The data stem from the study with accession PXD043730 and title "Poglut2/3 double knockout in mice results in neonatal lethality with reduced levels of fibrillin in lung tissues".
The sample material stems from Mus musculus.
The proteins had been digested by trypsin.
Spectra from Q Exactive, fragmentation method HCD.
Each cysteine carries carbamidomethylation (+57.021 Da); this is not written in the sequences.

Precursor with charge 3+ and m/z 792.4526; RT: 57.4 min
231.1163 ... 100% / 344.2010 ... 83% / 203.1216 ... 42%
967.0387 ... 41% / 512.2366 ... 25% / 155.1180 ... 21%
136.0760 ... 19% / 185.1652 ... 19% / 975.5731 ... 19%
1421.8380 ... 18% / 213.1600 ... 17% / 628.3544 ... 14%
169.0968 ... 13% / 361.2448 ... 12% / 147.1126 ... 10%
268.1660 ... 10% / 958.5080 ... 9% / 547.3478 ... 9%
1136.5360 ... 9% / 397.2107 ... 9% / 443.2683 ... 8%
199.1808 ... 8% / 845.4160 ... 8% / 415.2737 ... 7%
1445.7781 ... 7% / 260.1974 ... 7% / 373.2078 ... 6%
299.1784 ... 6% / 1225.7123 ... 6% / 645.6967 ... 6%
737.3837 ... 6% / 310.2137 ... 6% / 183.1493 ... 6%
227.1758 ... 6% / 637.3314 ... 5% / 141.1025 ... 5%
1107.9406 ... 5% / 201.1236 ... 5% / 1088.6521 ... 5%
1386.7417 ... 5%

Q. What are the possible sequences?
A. VMLVPAVEDPVHISEVISVTLK
Assignment confidence: near certain

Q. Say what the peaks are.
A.
147.1126 y1
260.1974 y2
361.2448 y3
547.3478 y5
975.5731 y9
1088.6521 y10
1225.7123 y11
1421.8380 y13
967.0387 y18++
231.1163 b2
344.2010 b3
443.2683 b4
958.5080 b18++
203.1216 a2
415.2737 a4
141.1025 internal PA-CO
169.0968 internal PA
185.1652 internal LV-CO
201.1236 internal IS
213.1600 internal LV
268.1660 internal VPA
310.2137 internal LVP
397.2107 internal PAVE
512.2366 internal PAVED